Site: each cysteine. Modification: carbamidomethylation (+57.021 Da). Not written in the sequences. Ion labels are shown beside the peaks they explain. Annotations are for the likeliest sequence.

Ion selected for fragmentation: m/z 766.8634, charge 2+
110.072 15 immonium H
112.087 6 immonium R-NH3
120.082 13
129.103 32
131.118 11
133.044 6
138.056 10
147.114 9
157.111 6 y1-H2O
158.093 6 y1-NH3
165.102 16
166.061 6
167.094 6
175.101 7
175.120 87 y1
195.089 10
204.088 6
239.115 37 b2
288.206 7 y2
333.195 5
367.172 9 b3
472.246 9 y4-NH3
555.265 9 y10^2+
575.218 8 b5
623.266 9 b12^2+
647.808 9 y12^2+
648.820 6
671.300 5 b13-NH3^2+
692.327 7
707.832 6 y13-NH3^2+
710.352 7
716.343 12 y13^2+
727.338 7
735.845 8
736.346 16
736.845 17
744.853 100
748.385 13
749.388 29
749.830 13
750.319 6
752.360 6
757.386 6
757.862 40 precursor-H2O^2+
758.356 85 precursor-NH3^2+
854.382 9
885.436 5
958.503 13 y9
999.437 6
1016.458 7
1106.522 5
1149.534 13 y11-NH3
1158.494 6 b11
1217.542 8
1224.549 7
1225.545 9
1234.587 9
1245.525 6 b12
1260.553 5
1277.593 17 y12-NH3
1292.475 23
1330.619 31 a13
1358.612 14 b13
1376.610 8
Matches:
1. THQGENNGLANSIR + a sodium ion in place of a proton (+21.982 Da) (site open) | highly likely
Source protein: Laminin subunit alpha-3 (LAMA3, Q16787)
Organism: Homo sapiens
Neutral mass: 1531.712 Da

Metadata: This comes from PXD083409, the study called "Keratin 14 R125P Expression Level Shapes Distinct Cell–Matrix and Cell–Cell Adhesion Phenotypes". The sample was obtained from Homo sapiens. Conditions of this sample: material: integrin adhesion complexes from keratinocytes; time: 72 h culture; extract: DTBP-crosslinked integrin adhesion complex isolation, in-gel trypsin digestion. Peptides were produced with trypsin as the protease. What were the spectra measured on? Q Exactive HF.